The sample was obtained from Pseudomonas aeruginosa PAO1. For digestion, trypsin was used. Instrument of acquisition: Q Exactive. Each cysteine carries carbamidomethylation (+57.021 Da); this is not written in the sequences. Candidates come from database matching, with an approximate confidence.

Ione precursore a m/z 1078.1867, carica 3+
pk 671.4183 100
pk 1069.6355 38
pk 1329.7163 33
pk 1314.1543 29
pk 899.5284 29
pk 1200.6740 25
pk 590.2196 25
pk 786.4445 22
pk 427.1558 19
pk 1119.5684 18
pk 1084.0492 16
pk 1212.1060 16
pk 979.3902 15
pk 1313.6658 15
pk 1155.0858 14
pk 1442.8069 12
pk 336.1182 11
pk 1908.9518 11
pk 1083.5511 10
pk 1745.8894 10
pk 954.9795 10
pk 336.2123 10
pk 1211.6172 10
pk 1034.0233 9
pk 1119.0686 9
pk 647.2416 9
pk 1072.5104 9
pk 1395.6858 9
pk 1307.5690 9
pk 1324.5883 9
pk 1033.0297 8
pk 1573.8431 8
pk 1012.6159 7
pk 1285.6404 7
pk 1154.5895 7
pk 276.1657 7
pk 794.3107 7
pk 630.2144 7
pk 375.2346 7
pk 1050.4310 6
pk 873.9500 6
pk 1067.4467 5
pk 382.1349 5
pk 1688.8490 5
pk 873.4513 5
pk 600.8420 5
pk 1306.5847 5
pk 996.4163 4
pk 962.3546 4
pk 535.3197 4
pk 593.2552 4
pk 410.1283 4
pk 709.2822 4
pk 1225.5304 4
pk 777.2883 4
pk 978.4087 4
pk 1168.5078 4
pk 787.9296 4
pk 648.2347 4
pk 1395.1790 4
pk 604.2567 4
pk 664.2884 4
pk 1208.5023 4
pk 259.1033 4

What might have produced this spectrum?
QGSGNYGFNAATGVYGDMIEMGILDPAKVTR [0.99]

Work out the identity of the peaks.
y2 (276.17), y3 (375.23), y6 (671.42), y6 2+ (336.21), y7 (786.44), y8 (899.53), y9 (1012.62), y10 (1069.64), y10 2+ (535.32), y11 (1200.67), y11 2+ (600.84), y12 (1329.72), y13 (1442.81), y14 (1573.84), y15 (1688.85), y16 (1745.89), y16 2+ (873.45), y17 (1908.95), y17 2+ (954.98), y19 2+ (1033.03), y20 2+ (1083.55), y21 2+ (1119.07), y22 2+ (1154.59), y23 2+ (1211.62), y25 2+ (1313.67), y26 2+ (1395.18), b10 (996.42), b11 (1067.45), b12 (1168.51), b13 (1225.53), b14 (1324.59), b5-NH3 (427.16), b6-NH3 (590.22), b7-NH3 (647.24), b8-NH3 (794.31), b10-H2O (978.41), b10-NH3 (979.39), b11-NH3 (1050.43), b13-NH3 (1208.50), b14-H2O (1306.58), b14-NH3 (1307.57), precursor-NH3 3+ (1072.51), internal SGN (259.10), internal YGD (336.12), y16 2+ M+1 (873.95), y20 2+ M+1 (1084.05), y21 2+ M+1 (1119.57), y22 2+ M+1 (1155.09), y26 2+ M+1 (1395.69)

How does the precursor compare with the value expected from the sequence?
Compared with the calculated m/z (1078.1849), the error amounts to +1.7 ppm.